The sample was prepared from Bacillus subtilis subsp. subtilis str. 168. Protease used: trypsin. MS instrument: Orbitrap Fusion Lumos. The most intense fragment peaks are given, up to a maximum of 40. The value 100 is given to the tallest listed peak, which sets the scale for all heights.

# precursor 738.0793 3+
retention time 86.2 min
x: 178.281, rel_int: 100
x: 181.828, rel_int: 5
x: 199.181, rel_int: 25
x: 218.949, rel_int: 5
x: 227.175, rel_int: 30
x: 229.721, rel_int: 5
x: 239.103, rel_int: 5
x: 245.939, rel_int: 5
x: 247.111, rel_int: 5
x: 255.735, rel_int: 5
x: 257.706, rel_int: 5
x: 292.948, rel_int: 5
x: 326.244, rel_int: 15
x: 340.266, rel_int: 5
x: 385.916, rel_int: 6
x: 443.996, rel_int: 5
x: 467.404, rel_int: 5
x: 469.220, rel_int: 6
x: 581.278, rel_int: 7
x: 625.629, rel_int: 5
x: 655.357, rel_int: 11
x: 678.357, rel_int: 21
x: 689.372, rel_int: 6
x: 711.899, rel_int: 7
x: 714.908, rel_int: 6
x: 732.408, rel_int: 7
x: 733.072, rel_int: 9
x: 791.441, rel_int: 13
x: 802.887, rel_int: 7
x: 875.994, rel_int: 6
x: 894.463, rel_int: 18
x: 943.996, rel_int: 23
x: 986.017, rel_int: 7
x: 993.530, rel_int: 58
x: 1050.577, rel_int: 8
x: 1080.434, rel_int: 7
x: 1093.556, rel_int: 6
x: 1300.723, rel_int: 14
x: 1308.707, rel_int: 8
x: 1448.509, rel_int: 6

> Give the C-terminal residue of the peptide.
Residue: arginine (R).

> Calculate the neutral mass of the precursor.
Neutral mass = 3 × (m/z − 1.00728) = 2211.216 Da.

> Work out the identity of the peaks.
199.181 a_2, 227.175 b_2, 326.244 b_3, 678.357 y_5, 714.908 y_12^2+, 732.408 p-NH3^3+, 791.441 y_6, 894.463 y_15^2+, 943.996 y_16^2+, 993.530 y_17^2+, 1300.723 y_11, 1308.707 b_12

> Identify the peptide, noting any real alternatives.
ILVVDDEKPIADILEFNLR (99%)

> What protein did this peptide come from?
Transcriptional regulatory protein WalR (walR, P37478), residues 5 to 23.

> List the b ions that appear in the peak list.
b2, b3 and b12.

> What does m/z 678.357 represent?
At m/z 678.357 the ion is y_5, which denotes the last 5 residues (EFNLR), charge 1+.